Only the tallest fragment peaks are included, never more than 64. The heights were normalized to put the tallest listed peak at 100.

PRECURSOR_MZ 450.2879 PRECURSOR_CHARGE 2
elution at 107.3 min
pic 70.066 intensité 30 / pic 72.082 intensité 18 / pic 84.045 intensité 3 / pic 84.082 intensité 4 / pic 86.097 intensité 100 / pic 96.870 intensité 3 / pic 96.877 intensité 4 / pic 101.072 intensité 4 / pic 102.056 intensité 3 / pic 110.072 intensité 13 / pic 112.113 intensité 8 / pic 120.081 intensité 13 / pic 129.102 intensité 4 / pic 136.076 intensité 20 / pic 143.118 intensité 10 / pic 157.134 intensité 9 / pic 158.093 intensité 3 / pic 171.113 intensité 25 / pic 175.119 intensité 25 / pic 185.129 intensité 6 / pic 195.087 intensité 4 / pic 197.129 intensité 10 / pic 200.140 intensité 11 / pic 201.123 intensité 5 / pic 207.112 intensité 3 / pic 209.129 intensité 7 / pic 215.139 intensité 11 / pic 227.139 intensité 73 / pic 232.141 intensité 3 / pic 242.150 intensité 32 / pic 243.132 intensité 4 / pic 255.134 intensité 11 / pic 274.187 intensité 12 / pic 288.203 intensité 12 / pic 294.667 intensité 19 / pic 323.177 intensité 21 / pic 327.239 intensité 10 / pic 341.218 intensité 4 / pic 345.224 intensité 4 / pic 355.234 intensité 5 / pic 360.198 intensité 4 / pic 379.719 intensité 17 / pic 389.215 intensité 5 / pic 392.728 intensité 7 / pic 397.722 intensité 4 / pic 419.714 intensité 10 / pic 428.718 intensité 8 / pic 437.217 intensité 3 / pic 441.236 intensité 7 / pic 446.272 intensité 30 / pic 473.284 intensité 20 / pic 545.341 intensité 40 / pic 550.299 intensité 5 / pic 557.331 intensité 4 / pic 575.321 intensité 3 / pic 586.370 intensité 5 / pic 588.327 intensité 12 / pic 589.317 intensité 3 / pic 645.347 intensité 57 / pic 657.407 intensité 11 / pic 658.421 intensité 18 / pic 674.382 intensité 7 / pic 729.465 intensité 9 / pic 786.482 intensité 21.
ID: LGALVTVAR (firm)
Modified residues: none
Molecular formula: C40H74N12O11
Monoisotopic mass: 898.5600 Da
Precursor error: +1.4 ppm
Bonds covered: 7 of 8
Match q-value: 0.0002
Order taken from the database: V7-A8
Fragment ions: 86.097 is Imm-L/I, 545.341 is y5, 242.150 is b3, 446.272 is y4, 171.113 is b2, 175.119 is y1, 786.482 is y8, 72.082 is Imm-V, 658.421 is y6, 143.118 is a2, 327.239 is a4, 729.465 is y7, 355.234 is b4, 345.224 is y3, 341.218 is int GALV, 158.093 is y1-NH3
Apparently also in the isolation window: ELAIIQGR (2+), giving 232.141 is y2, 243.132 is b2, 360.198 is y3, 473.284 is y4, 586.370 is y5, 657.407 is y6

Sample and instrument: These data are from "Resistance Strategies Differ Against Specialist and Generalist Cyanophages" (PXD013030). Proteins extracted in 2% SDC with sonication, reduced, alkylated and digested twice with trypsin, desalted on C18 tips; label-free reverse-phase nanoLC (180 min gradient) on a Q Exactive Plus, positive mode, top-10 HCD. The sample: organism: Synechococcus; treatment: cyanophage infection. Digestion was done with trypsin. Fragmentation method: HCD.